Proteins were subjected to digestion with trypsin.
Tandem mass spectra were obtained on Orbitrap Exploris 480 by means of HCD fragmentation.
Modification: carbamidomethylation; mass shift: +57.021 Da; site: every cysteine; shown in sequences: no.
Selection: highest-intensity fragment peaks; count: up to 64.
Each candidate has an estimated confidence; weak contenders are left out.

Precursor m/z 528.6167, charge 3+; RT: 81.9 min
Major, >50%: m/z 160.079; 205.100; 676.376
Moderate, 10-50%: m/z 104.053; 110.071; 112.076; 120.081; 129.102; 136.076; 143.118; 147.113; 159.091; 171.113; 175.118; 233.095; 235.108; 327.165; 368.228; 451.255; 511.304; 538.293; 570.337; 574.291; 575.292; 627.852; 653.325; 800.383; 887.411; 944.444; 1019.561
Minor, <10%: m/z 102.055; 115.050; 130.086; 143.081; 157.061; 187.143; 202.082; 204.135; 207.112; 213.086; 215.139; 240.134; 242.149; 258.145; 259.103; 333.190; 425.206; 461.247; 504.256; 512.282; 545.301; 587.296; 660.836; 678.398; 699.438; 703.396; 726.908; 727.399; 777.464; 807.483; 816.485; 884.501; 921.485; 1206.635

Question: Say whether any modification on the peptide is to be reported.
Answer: Negative.

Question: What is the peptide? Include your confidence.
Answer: MTPDVRPLVAGNWK (near certain, 99%)

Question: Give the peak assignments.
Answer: 104.053 -> M immonium, 129.102 -> y1-H2O, 130.086 -> y1-NH3, 147.113 -> y1, 159.091 -> W immonium, 205.100 -> a2, 233.095 -> b2, 333.190 -> y2, 451.255 -> y12³⁺, 504.256 -> y4, 570.337 -> y10²⁺, 575.292 -> y5, 627.852 -> y11²⁺, 676.376 -> y12²⁺, 726.908 -> y13²⁺, 884.501 -> y8